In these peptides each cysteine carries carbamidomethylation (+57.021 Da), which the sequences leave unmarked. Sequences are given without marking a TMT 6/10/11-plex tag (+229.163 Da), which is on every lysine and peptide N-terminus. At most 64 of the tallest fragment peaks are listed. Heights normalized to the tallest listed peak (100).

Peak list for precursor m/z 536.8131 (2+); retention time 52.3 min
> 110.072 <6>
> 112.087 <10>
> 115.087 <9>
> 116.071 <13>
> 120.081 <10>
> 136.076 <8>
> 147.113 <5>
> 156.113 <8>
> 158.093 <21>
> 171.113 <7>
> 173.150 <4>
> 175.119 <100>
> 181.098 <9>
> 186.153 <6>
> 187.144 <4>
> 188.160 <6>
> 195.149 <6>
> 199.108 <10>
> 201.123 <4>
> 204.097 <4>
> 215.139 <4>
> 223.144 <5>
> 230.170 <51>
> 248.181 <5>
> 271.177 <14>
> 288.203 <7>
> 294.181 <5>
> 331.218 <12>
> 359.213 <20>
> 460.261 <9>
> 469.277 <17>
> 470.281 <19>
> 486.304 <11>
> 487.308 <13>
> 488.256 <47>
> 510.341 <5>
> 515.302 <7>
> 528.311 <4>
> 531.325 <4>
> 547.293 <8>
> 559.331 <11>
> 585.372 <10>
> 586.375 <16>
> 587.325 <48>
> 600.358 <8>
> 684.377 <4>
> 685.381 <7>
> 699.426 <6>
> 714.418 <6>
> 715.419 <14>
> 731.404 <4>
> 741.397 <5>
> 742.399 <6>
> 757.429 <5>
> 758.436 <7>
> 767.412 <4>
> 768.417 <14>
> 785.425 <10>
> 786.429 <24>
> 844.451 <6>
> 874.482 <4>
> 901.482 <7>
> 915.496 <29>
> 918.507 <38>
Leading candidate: EEVPTIR (prob. 0.99)
Elemental formula: C44[13C]4H82N11[15N]O15 | Calculated monoisotopic mass: 1071.6127 Da | Explained intensity: 56% | Protein match: Protein disulfide-isomerase (Pdi, P54399) | Location: 310-316 | Organism: Drosophila melanogaster | Observed mass: 1071.612 Da | Stretches of unproven order: none
Annotated peaks: 175.119: y1; 288.203: y2; 486.304: y4; 585.372: y5; 714.418: y6; 359.213: b1; 488.256: b2; 587.325: b3; 684.377: b4; 785.425: b5; 158.093: y1-17; 271.177: y2-17; 469.277: y4-17; 767.412: b5-18; 331.218: a1; 460.261: a2; 559.331: a3; 757.429: a5; 171.113: int PT-28; 181.098: int PT-18; 187.144: int TI-28; 199.108: int PT; 215.139: int TI; 112.087: immonium R-17; 230.170: whole tag

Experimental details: Source organism: Drosophila melanogaster. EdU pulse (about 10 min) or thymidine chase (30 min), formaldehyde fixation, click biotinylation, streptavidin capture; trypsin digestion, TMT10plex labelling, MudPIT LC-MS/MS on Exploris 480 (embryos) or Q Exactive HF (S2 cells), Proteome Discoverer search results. The sample: extract: iPOND streptavidin pull-down of EdU-labelled nascent chromatin; multiplexed conditions: EdU pulse and thymidine chase replicates. Digest: trypsin. Ion dissociation was performed by HCD.